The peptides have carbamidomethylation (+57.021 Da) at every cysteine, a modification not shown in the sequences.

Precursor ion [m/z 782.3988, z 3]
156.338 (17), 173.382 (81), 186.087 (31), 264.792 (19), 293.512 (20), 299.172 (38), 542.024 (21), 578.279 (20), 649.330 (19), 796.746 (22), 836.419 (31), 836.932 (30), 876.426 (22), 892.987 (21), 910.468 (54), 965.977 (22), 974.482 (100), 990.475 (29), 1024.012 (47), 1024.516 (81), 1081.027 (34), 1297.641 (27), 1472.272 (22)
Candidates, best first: {"ANLVEFAFGVHGINPWYGTPR": "fairly high"}
Mods: none
Theoretical neutral mass: 2344.1753 Da
Organism: Ferrimicrobium acidiphilum
Peak labels: 876.43 = y7, 990.48 = y8, 1297.64 = y11, 649.33 = y11++, 836.42 = y15++, 974.48 = y17++, 1024.01 = y18++, 186.09 = b2, 299.17 = b3, 965.98 = y17-NH3++, 1024.52 = y18++ M+1

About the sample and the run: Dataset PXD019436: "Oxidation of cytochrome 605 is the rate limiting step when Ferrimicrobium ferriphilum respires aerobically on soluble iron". This one is from Ferrimicrobium acidiphilum DSM 19497. Experimental condition: strain: DSM 19497; material: cells. The digesting enzyme was trypsin. Fragmentation was carried out by HCD, with Orbitrap Fusion as the instrument.